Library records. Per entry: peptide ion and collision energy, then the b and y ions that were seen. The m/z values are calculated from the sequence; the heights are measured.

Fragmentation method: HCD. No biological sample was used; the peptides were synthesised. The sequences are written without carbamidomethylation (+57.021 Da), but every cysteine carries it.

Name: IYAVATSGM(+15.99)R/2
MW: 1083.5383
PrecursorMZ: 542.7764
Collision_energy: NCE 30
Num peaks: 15
175.12 23 y1
277.15 720 b2
322.15 4 y2
348.19 581 b3
369.18 8 y7(2+)
379.18 49 y3
404.70 5 y8(2+)
447.26 45 b4
466.21 118 y4
486.23 18 y9(2+)
567.26 334 y5
638.29 738 y6
737.36 433 y7
808.40 999 y8
971.46 165 y9

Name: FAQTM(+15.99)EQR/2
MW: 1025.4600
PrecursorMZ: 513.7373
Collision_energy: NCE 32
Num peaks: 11
175.12 328 y1
219.11 490 b2
303.18 420 y2
340.66 74 y5(2+)
347.17 88 b3
404.68 140 y6(2+)
432.22 238 y3
579.26 341 y4
680.30 999 y5
808.36 927 y6
879.40 347 y7

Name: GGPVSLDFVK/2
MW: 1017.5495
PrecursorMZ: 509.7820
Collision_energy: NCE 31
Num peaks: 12
115.05 25 b2
147.11 170 y1
212.10 274 b3
246.18 84 y2
311.17 54 b4
393.25 98 y3
452.76 840 y8(2+)
508.28 84 y4
621.36 158 y5
708.39 999 y6
807.46 268 y7
904.51 56 y8

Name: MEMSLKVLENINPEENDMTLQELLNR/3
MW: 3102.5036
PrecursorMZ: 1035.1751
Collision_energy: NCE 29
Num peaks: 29
175.12 461 y1
261.09 435 b2
289.16 492 y2
392.13 63 b3
402.25 561 y3
479.16 89 b4
515.33 373 y4
588.29 192 b10(2+)
592.25 106 b5
644.37 504 y5
644.84 66 b11(2+)
720.34 62 b6
772.43 625 y6
819.41 264 b7
851.41 999 y14(2+)
885.52 507 y7
908.43 119 y15(2+)
932.49 200 b8
986.56 615 y8
1061.54 201 b9
1117.60 325 y9
1175.58 269 b10
1232.63 219 y10
1256.64 60 y21(2+)
1288.66 201 b11
1346.67 340 y11
1402.71 446 b12
1475.72 265 y12
1701.81 309 y14

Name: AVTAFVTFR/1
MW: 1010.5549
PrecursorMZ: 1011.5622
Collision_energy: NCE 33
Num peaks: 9
171.11 66 b2
175.12 999 y1
272.16 244 b3
322.19 174 y2
343.20 511 b4
423.24 109 y3
490.27 409 b5
589.33 98 b6
740.41 80 y6